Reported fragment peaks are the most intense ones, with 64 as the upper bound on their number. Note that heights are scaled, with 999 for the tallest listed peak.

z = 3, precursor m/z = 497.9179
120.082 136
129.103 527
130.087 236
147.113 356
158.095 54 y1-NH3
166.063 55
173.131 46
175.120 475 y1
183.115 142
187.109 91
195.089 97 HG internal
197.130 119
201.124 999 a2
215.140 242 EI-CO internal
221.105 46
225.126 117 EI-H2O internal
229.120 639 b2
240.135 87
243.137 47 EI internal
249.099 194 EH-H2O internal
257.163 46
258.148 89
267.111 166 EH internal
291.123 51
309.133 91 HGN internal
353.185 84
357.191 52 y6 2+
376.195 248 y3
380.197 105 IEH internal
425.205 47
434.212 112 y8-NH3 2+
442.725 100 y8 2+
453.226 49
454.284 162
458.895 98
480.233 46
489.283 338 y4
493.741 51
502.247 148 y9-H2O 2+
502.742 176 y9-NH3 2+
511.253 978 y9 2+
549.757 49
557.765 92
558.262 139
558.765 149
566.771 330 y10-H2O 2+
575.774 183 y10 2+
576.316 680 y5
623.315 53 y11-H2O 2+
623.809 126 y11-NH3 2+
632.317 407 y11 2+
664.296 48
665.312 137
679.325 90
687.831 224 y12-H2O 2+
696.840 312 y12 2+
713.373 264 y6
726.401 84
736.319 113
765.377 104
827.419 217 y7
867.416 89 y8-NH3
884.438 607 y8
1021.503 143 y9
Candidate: VEIEHGNHSLSNR - near certain, 99%
Mods: none
Molecular formula: C61H98N22O22
Calculated monoisotopic mass: 1490.7226 Da
Backbone bonds with an ion: 11 of 12
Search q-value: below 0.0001
Measured neutral mass: 1490.732 Da

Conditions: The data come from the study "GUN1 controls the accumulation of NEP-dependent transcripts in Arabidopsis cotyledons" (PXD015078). Material from Arabidopsis thaliana was analysed. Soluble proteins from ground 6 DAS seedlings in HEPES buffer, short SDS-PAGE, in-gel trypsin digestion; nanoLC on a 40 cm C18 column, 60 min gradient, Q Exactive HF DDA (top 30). Sample conditions: strain: Col-0; genotype: wild type; material: seedlings (cotyledons); treatment: lincomycin; time: 6 days after sowing; extract: soluble protein fraction. The protein sample was treated with trypsin for digestion.